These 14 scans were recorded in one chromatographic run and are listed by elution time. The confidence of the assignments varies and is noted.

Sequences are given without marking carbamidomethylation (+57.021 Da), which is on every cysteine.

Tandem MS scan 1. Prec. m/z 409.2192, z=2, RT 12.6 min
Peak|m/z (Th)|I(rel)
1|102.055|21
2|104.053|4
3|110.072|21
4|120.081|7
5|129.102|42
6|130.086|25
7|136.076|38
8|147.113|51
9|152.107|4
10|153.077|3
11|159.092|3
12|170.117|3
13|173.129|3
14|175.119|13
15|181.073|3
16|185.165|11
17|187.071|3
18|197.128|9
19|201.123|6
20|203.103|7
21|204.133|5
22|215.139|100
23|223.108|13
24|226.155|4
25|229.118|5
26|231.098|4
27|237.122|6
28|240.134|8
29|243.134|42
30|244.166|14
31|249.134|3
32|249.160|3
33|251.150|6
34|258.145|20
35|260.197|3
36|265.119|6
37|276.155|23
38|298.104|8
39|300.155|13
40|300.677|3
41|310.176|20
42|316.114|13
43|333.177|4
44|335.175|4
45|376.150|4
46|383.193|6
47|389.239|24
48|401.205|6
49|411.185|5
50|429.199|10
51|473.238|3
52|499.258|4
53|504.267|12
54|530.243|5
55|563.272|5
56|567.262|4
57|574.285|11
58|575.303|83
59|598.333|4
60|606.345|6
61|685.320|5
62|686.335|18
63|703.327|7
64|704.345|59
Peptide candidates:
1. LEADLEK | high, 90%
2. IEADIEK | very low, 5%
The I/L forms fit the peaks equally well.
Neutral mass: 816.424 Da
Peak labels (first sequence): 102.055 imm E, 129.102 y1-H2O+, 130.086 y1-NH3+, 147.113 y1+, 187.071 int AD, 201.123 int DL-CO, 215.139 a2+, 229.118 int DL, 243.134 b2+, 258.145 y2-H2O+, 276.155 y2+, 298.104 int EAD-H2O, 300.155 int ADL, 316.114 int EAD, 389.239 y3+, 401.205 a4+, 411.185 b4-H2O+, 429.199 b4+, 504.267 y4+, 575.303 y5+, 686.335 y6-H2O+, 704.345 y6+

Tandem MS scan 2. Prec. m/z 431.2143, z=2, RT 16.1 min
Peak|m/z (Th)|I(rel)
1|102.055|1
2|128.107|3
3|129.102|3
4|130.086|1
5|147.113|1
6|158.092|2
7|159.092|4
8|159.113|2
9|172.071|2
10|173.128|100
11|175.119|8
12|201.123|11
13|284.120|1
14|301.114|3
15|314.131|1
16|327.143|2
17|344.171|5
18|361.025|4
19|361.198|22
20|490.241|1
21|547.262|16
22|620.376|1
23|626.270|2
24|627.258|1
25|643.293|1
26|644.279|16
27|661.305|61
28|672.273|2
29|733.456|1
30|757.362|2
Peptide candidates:
1. SLNGEWR | very high, 99%
Protein: Beta-galactosidase (lacZ, P00722); Protein's organism: Escherichia coli; Neutral mass: 860.414 Da
Peak labels: 102.055 imm E, 158.092 y1-NH3+, 159.092 imm W, 172.071 int NG, 173.128 a2+, 175.119 y1+, 201.123 b2+, 301.114 int NGE, 344.171 y2-NH3+, 361.198 y2+, 490.241 y3+, 547.262 y4+, 643.293 y5-H2O+, 644.279 y5-NH3+, 661.305 y5+, 757.362 y6-NH3+

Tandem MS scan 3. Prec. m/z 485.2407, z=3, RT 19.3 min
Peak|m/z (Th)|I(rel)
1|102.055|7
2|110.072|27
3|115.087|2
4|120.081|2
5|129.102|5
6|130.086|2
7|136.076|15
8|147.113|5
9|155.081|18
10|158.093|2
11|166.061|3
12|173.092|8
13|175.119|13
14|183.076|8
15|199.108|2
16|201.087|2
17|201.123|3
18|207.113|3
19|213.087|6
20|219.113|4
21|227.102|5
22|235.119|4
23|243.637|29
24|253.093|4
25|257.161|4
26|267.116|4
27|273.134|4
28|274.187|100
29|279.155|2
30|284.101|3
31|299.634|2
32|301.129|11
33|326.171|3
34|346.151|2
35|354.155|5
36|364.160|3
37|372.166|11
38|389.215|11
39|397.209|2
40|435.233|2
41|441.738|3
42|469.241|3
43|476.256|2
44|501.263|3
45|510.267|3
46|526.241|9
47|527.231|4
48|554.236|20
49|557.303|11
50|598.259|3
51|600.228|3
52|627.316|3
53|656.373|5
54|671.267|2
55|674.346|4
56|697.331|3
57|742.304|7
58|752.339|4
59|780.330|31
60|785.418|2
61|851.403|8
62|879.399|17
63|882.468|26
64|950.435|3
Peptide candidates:
1. EAAYHPEVAPDVR | very high, 99%
Protein: Talin-1 (TLN1, Q9Y490); Protein's organism: Homo sapiens; Neutral mass: 1452.700 Da
Peak labels: 102.055 a1+, 110.072 imm H, 136.076 imm Y, 158.093 y1-NH3+, 173.092 a2+, 175.119 y1+, 183.076 b2-H2O+, 199.108 int PE-CO, 201.087 b2+, 213.087 int PD, 227.102 int PE, 235.119 int HP, 243.637 y4++, 257.161 y2-NH3+, 273.134 int YH-CO, 274.187 y2+, 279.155 y5++, 301.129 int YH, 326.171 int PEV, 346.151 int HPE-H2O, 364.160 int HPE, 372.166 int AYH, 389.215 y3+, 397.209 int PEVA, 441.738 y8++, 469.241 y4-NH3+, 501.263 y9-H2O++, 510.267 y9++, 554.236 b5-H2O+, 557.303 y5+, 627.316 y11++, 656.373 y6+, 780.330 b7-H2O+, 785.418 y7+, 879.399 b8-H2O+, 882.468 y8+, 950.435 b9-H2O+

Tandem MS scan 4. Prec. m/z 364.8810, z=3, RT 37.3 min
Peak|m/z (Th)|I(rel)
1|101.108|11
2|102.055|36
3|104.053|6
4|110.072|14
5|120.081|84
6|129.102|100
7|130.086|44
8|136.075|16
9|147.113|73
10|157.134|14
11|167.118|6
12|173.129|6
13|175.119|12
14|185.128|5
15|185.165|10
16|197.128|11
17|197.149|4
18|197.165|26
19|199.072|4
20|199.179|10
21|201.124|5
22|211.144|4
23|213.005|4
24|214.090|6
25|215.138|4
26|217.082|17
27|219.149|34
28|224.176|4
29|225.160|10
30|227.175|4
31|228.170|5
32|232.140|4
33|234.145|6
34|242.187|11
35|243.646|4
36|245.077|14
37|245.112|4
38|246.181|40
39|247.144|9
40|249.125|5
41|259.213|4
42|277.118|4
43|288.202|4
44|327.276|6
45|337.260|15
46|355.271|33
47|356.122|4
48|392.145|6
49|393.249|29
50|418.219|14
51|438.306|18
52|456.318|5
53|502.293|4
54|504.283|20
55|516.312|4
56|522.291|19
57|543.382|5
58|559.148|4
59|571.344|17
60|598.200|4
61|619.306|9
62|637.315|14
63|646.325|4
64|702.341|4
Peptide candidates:
1. KLITDEFVK | very high, 99%
Neutral mass: 1091.621 Da
Peak labels: 101.108 a1+, 102.055 imm E, 120.081 imm F, 129.102 y1-H2O+, 130.086 y1-NH3+, 147.113 y1+, 197.128 y3++, 199.072 int TD-H2O, 199.179 int LI-CO, 215.138 int IT, 217.082 int TD, 219.149 int FV-CO, 224.176 b2-H2O+, 225.160 b2-NH3+, 227.175 int LI, 228.170 y2-H2O+, 242.187 b2+, 245.077 int DE, 246.181 y2+, 247.144 int FV, 249.125 int EF-CO, 277.118 int EF, 327.276 a3+, 337.260 b3-H2O+, 355.271 b3+, 392.145 int DEF, 393.249 y3+, 438.306 b4-H2O+, 456.318 b4+, 504.283 y4-H2O+, 522.291 y4+, 571.344 b5+, 619.306 y5-H2O+, 637.315 y5+

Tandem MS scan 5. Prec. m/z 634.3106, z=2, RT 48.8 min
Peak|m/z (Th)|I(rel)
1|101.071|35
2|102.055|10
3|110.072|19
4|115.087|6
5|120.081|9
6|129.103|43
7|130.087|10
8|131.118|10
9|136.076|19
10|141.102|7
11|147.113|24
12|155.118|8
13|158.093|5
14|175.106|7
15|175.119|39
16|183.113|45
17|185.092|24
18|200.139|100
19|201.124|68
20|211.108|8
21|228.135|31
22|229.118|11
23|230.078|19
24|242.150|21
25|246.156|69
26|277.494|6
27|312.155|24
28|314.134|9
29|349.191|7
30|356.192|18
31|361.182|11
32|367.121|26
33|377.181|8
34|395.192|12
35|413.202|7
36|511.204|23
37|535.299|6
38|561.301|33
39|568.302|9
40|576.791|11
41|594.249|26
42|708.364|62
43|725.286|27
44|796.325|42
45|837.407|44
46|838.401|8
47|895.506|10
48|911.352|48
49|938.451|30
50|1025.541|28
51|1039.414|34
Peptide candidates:
1. EVTTEFTVDAR | very high, 99%
Protein: Filamin-C (FLNC, Q14315); Protein's organism: Homo sapiens; Neutral mass: 1266.607 Da
Peak labels: 102.055 a1+, 120.081 imm F, 158.093 y1-NH3+, 175.119 y1+, 201.124 a2+, 211.108 b2-H2O+, 229.118 b2+, 246.156 y2+, 312.155 b3-H2O+, 361.182 y3+, 413.202 b4-H2O+, 561.301 y5+, 708.364 y6+, 837.407 y7+, 938.451 y8+

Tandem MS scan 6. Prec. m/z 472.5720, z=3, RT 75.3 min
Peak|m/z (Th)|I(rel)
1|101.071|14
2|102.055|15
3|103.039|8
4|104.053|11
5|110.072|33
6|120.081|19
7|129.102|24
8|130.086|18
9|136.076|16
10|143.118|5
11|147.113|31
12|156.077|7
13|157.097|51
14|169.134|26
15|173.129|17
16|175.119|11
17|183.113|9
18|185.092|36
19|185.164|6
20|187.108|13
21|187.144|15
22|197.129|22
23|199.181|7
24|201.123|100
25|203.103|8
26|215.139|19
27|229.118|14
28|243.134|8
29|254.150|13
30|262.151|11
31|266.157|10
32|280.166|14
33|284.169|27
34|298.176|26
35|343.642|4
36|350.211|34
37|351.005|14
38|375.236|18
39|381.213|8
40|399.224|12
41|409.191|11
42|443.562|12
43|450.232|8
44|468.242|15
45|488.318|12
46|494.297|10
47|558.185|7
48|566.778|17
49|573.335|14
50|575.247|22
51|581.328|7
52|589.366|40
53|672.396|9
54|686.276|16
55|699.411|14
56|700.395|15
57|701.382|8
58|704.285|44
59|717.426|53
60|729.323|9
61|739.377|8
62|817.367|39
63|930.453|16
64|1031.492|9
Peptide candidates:
1. SPVTTLLECMHK | very high, 99%
Protein: Double-stranded RNA-specific adenosine deaminase (ADAR, P55265); Protein's organism: Homo sapiens; Neutral mass: 1414.694 Da
Peak labels: 102.055 imm E, 104.053 imm M, 110.072 imm H, 129.102 y1-H2O+, 130.086 y1-NH3+, 147.113 y1+, 157.097 a2+, 185.092 b2+, 280.166 int PVT-H2O, 284.169 y2+, 298.176 int PVT, 343.642 y5-H2O++, 399.224 int PVTT, 409.191 y6++, 443.562 y11+++, 468.242 b5-H2O+, 566.778 y9++, 575.247 y4+, 581.328 b6-H2O+, 686.276 y5-H2O+, 704.285 y5+, 817.367 y6+, 930.453 y7+, 1031.492 y8+

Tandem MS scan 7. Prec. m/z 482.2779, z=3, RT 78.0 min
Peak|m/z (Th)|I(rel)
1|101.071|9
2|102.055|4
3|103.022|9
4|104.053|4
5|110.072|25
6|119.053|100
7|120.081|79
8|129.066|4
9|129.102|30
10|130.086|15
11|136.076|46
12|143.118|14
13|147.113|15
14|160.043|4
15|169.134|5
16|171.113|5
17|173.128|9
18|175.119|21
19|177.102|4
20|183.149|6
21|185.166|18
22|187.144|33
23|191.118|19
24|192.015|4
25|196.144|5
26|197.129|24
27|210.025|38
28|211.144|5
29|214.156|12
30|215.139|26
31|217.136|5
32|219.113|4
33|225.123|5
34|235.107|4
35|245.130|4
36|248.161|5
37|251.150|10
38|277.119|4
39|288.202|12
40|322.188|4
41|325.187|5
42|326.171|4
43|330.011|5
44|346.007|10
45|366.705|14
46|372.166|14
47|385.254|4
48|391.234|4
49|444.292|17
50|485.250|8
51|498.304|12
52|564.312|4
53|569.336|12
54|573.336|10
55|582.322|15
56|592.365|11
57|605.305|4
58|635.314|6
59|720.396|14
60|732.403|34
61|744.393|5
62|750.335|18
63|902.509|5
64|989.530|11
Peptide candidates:
1. QLTLSGIYAHITK | very high, 99%
Protein: Forkhead box protein K1 (FOXK1, P85037); Protein's organism: Homo sapiens; Neutral mass: 1443.812 Da
Peak labels: 101.071 a1+, 110.072 imm H, 129.102 y1-H2O+, 130.086 y1-NH3+, 136.076 imm Y, 147.113 y1+, 214.156 a2+, 225.123 b2-NH3+, 248.161 y2+, 322.188 int AHI, 325.187 b3-H2O+, 326.171 b3-NH3+, 366.705 y6++, 372.166 int YAH, 485.250 int IYAH, 498.304 y4+, 569.336 y5+, 582.322 b6-H2O+, 732.403 y6+, 902.509 y8+, 989.530 y9+

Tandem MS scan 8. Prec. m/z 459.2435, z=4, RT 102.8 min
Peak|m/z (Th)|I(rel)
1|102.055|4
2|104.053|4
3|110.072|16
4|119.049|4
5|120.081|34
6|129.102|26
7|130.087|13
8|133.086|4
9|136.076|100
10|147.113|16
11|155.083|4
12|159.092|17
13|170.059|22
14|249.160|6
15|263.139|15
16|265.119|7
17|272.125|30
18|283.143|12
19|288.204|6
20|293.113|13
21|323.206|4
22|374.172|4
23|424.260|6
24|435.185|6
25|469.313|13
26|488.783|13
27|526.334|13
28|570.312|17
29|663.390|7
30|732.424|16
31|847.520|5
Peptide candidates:
1. DGVYFLYEALHGPPKK | very high, 99%
Protein: Adenylosuccinate synthetase isozyme 2 (ADSS2, P30520); Protein's organism: Homo sapiens; Neutral mass: 1832.945 Da
Peak labels: 102.055 imm E, 110.072 imm H, 120.081 imm F, 129.102 y1-H2O+, 130.087 y1-NH3+, 136.076 imm Y, 147.113 y1+, 155.083 int GP, 263.139 int VY, 265.119 int YE-CO, 272.125 b3+, 293.113 int YE, 323.206 int PPK, 424.260 y8++, 435.185 b4+, 469.313 y4+, 488.783 y9++, 526.334 y5+, 570.312 y10++, 663.390 y6+, 847.520 y8+

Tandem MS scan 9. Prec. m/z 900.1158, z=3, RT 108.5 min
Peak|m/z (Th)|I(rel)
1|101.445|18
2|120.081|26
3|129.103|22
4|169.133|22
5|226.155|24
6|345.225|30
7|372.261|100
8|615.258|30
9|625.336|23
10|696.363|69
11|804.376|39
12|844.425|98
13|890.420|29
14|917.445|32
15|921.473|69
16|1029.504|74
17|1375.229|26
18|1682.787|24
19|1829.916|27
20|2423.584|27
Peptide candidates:
1. ERIPEAPAGPPSDFGLFLSDDDPKK | high, 90%
Protein: Talin-1 (TLN1, Q9Y490); Protein's organism: Homo sapiens; Neutral mass: 2697.326 Da
Peak labels: 120.081 imm F, 129.103 y1-H2O+, 226.155 int PK, 372.261 y3+, 625.336 b5+, 696.363 b6+, 804.376 y7+, 917.445 y8+, 921.473 b9+

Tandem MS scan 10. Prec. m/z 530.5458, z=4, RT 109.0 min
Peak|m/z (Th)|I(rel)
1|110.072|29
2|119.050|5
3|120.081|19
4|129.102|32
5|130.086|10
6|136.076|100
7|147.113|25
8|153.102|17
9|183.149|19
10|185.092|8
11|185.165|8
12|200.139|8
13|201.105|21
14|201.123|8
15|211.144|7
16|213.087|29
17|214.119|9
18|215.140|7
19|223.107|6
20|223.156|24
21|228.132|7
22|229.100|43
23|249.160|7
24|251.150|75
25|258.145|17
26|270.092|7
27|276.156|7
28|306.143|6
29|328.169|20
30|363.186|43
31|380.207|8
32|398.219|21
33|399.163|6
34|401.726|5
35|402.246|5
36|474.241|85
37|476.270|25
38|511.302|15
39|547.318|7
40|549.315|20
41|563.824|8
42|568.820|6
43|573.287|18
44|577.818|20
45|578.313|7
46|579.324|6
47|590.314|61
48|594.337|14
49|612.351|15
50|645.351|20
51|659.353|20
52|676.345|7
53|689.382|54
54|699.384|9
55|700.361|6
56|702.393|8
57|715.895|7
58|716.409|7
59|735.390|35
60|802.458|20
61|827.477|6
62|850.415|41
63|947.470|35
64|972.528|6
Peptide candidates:
1. HLFLTSKPMVYLVNLSEK | very high, 99%
Protein: Obg-like ATPase 1 (OLA1, Q9NTK5); Protein's organism: Homo sapiens; Neutral mass: 2118.154 Da
Peak labels: 110.072 imm H, 120.081 imm F, 129.102 y1-H2O+, 130.086 y1-NH3+, 136.076 imm Y, 147.113 y1+, 200.139 int NL-CO, 201.105 int PM-CO, 201.123 int LS, 214.119 int VN, 215.140 int LT, 223.156 a2+, 228.132 int NL, 229.100 int PM, 251.150 b2+, 258.145 y2-H2O+, 276.156 y2+, 328.169 int PMV, 363.186 y3+, 380.207 b3-H2O+, 398.219 b3+, 476.270 y4+, 511.302 b4+, 568.820 b10-H2O++, 573.287 y5-NH3+, 577.818 b10++, 590.314 y5+, 594.337 b5-H2O+, 612.351 b5+, 659.353 b11++, 689.382 y6+, 699.384 b6+, 715.895 b12++, 802.458 y7+, 827.477 b7+

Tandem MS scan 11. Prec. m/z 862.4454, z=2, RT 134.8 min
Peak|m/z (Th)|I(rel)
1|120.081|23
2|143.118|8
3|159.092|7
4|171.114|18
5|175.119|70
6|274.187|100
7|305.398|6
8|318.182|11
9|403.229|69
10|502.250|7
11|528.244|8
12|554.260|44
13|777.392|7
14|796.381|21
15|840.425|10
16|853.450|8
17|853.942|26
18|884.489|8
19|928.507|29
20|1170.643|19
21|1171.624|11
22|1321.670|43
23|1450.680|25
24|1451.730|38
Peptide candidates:
1. FVANGIESSIRM(+15.99)EVR | high, 90%
Protein: Obscurin (OBSCN, Q5VST9); Protein's organism: Homo sapiens; Neutral mass: 1722.876 Da
Peak labels: 120.081 imm F, 143.118 int VA-CO, 171.114 int VA, 175.119 y1+, 274.187 y2+, 318.182 b3+, 403.229 y3+, 1321.670 b12+

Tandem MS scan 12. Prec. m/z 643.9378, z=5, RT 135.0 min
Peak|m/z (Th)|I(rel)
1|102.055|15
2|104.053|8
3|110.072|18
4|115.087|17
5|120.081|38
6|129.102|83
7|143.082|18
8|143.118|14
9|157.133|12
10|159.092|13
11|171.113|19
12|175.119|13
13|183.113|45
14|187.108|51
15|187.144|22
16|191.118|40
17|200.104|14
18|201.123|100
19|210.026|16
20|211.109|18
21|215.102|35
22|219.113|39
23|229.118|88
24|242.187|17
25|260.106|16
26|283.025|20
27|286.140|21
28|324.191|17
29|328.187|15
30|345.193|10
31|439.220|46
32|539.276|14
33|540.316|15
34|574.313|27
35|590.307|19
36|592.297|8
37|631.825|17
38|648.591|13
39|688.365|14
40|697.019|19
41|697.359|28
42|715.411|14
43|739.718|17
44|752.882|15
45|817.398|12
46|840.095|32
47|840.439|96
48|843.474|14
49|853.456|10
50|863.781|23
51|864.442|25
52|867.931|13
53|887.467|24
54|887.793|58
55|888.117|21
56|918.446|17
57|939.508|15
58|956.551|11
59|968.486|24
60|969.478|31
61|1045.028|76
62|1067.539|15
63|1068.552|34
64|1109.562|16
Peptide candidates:
1. EVLDVAAGMIKPGVTTEEIDHAVHLACIAR | very high, 99%
Protein: Methionine aminopeptidase 1 (METAP1, P53582); Protein's organism: Homo sapiens; Neutral mass: 3214.653 Da
Peak labels: 102.055 a1+, 104.053 imm M, 110.072 imm H, 115.087 int AA-CO, 143.082 int AA, 143.118 int VA-CO, 171.113 int VA, 175.119 y1+, 187.108 int DV-CO, 200.104 int AAG, 201.123 a2+, 211.109 b2-H2O+, 215.102 int DV, 229.118 b2+, 242.187 int IK, 260.106 int AGM, 286.140 int DVA, 324.191 b3-H2O+, 328.187 int VLD, 439.220 b4-H2O+, 574.313 y10++, 590.307 y5+, 631.825 y11++, 688.365 y12++, 697.019 y19+++, 697.359 y19+++ 13C, 739.718 y20+++, 752.882 y13++, 817.398 y14++, 840.095 y23+++, 840.439 y7+, 863.781 y24+++, 867.931 y15++, 887.467 y25+++, 918.446 y16++, 939.508 y8+, 1045.028 y19++

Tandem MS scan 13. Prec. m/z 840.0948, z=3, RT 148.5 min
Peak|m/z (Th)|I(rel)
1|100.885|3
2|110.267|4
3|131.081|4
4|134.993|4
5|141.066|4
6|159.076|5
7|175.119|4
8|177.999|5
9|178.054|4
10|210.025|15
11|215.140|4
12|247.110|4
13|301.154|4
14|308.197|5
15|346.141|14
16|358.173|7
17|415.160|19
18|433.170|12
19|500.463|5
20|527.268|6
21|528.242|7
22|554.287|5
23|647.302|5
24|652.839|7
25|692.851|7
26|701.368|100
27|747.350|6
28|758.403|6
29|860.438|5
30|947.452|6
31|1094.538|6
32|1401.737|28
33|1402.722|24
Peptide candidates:
1. (-17.03)-QYASLTGTQALPPLFSLGYHQSR | very high, 99%
Protein: Neutral alpha-glucosidase AB (GANAB, Q14697); Protein's organism: Homo sapiens; Neutral mass: 2517.263 Da
Peak labels: 131.081 int AS-CO, 141.066 int AS-H2O, 159.076 int AS, 175.119 y1+, 215.140 int LT, 247.110 a2+, 308.197 int LPP, 346.141 b3+, 358.173 int GTQA, 415.160 b4-H2O+, 433.170 b4+, 527.268 y4+, 528.242 b5-H2O+, 647.302 b6+, 652.839 y11++, 692.851 y12-NH3++, 701.368 y12++, 747.350 y6+, 860.438 y7+, 1094.538 y9+, 1401.737 y12+

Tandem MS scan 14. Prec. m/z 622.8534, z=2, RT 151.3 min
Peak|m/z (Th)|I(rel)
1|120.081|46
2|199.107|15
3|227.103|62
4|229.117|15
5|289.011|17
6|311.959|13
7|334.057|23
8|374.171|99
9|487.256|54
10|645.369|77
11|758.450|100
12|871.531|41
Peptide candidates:
1. VTTQGLLDGRGK | low, 60%
2. anything else | low, 40%
Neutral mass: 1243.692 Da
Peak labels: 229.117 int LD, 487.256 b5+, 645.369 y6+, 758.450 y7+

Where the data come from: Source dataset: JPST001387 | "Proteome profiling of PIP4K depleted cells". Sample organism: Homo sapiens. Experimental condition: strain: U2OS; material: cells. Enzyme used for proteolysis: trypsin. Source instrument: Q Exactive.